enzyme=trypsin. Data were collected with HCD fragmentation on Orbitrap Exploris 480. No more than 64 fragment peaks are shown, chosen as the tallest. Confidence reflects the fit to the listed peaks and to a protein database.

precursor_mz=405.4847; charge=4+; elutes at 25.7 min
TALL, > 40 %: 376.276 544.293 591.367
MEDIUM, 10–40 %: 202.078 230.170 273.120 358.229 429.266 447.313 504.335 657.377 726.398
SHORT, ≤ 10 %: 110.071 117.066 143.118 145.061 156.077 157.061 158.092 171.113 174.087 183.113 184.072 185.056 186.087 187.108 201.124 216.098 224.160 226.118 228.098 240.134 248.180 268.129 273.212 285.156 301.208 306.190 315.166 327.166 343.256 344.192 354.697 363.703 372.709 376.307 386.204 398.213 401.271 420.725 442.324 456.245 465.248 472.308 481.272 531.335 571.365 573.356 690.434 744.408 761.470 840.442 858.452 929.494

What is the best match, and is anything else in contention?
- (tmt)-AGADLSNAVSGAK(tmt) - very high

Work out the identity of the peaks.
internal SG-CO at 117.066; internal AV-CO at 143.118; internal SG at 145.061; internal NA-CO at 158.092; internal AV at 171.113; internal LS-H2O at 183.113; internal NA at 186.087; internal VS at 187.108; internal LS at 201.124; internal SGA at 216.098; y2 2+ at 224.160; whole tag at 230.170; internal SNA at 273.120; a1 at 273.212; internal NAV at 285.156; b1 at 301.208; internal LSN at 315.166; b2 at 358.229; y1 at 376.276; internal LSNA at 386.204; a3 at 401.271; b3 at 429.266; y2 at 447.313; y3 at 504.335; b4 at 544.293; y4-H2O at 573.356; y4 at 591.367; b5 at 657.377; y5 at 690.434; b6-H2O at 726.398; b6 at 744.408; y6 at 761.470; b7-H2O at 840.442; b7 at 858.452; b8 at 929.494

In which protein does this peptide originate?
HU family DNA-binding protein (EG352_10755, A0A1Z3W477, Chryseobacterium indologenes), residues 82 to 94; number of other genes with the same peptide: 1.

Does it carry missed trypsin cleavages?
No site was missed.

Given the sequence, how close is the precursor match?
Theory gives m/z 405.4846; the error is then +0.3 ppm.

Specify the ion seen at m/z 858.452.
m/z 858.452 is b7: the first 7 residues (AGADLSN), charge 1+.